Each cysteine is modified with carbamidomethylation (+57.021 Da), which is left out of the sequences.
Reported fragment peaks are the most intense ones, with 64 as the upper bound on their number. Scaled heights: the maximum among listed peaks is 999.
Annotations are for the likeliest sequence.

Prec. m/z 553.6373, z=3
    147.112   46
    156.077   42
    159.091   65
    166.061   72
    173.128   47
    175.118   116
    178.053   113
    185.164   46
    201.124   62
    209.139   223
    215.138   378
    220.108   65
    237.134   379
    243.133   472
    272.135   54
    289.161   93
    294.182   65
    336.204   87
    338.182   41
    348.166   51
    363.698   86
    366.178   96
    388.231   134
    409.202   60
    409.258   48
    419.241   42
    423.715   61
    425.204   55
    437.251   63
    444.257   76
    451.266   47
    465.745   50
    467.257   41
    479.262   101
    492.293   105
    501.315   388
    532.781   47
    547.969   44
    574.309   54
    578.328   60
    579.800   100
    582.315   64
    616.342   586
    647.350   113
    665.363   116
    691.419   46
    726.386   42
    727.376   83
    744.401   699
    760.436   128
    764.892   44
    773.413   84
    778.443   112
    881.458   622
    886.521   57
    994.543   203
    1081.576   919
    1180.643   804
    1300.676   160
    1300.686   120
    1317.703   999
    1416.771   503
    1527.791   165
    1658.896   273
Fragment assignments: y1 +R = 175.118, y2 +N = 289.161, y3 +V = 388.231, y4 +L = 501.315, y5 +D = 616.342, y6 +Q = 744.401, y7 +H = 881.458, y8 +L = 994.543, y9 +S = 1081.576, y10 +V = 1180.643, y11 +H = 1317.703, y12 +V = 1416.771, y13^2+ +E = 773.413, b2 +LE = 243.133, b4 +VH = 479.262, b5 +V = 578.328, b6 +S = 665.363, b7 +L = 778.443, b10^2+ +HQD = 579.800, y2-NH3 = 272.135, y6-H2O = 726.386, y6-NH3 = 727.376, y6-H2O^2+ = 363.698, y9-NH3^2+ = 532.781, y10-NH3^2+ = 582.315, y11-NH3 = 1300.676, y13-H2O = 1527.791, y13-NH3^2+ = 764.892, b6-H2O = 647.350, b7-H2O = 760.436, a2 = 215.138, a4 = 451.266, precursor = 1658.896, int SL-CO = 173.128, int SL = 201.124, int VH-CO = 209.139, int VH = 237.134, int VHV = 336.204, int SLH = 338.182, int EVH-H2O = 348.166, int EVH = 366.178, int HVSL = 437.251
Candidate: LEVHVSLHQDLVNR - 0.99
Modified residues: none | Precursor mass error: +0.0 ppm | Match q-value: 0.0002 | Precursor neutral mass: 1657.890 Da

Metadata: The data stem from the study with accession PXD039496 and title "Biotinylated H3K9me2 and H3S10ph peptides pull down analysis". Species: Mus musculus. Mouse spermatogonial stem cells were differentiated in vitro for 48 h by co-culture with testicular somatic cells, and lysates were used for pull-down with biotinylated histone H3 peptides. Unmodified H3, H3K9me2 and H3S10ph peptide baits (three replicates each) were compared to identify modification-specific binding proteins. The sample: strain: EGFP-SSC cell line; material: spermatogonial stem cell lysate; treatment: H3K9me2 peptide bait; time: 48 h differentiation co-culture; extract: biotin-streptavidin peptide pull-down, on-bead digest. Peptides were generated by digestion with trypsin. Acquisition instrument: Orbitrap Fusion Lumos. Note that fragments of known charge are reported as if singly charged.